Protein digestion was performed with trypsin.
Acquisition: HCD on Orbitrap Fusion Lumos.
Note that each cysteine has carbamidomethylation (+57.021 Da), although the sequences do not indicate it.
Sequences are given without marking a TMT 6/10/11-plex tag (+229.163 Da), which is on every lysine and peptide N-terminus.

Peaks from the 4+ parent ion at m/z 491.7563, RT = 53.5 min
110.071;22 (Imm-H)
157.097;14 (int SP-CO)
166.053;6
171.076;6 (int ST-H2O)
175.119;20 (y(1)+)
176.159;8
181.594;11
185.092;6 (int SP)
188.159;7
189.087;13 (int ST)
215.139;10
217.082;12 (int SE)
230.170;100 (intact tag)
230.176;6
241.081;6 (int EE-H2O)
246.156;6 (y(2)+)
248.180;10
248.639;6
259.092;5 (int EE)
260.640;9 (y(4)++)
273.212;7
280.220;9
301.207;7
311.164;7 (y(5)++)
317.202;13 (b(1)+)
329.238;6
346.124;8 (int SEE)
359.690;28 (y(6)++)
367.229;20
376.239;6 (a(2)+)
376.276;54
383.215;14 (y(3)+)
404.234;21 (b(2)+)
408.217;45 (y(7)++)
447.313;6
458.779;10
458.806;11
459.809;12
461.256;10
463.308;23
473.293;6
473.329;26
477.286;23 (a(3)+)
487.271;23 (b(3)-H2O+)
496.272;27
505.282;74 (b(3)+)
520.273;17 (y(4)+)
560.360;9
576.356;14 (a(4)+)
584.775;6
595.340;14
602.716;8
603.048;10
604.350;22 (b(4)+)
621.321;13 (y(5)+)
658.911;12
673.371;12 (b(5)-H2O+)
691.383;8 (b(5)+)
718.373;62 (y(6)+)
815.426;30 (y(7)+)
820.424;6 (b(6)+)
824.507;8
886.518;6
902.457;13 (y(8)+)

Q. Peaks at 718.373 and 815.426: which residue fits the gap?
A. That is a gap of 97.053, so it matches proline (P) (residue mass 97.053).

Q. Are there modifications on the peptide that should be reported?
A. Negative.

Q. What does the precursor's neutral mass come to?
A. A neutral mass of 1962.996 Da follows from (m/z − 1.00728) × 4.

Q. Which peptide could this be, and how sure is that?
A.
* SSTVSEELSPPTHHAR, probability 0.99

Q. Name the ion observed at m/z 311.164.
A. At m/z 311.164 the ion is y(5)++, which denotes the last 5 residues (THHAR), charge 2+.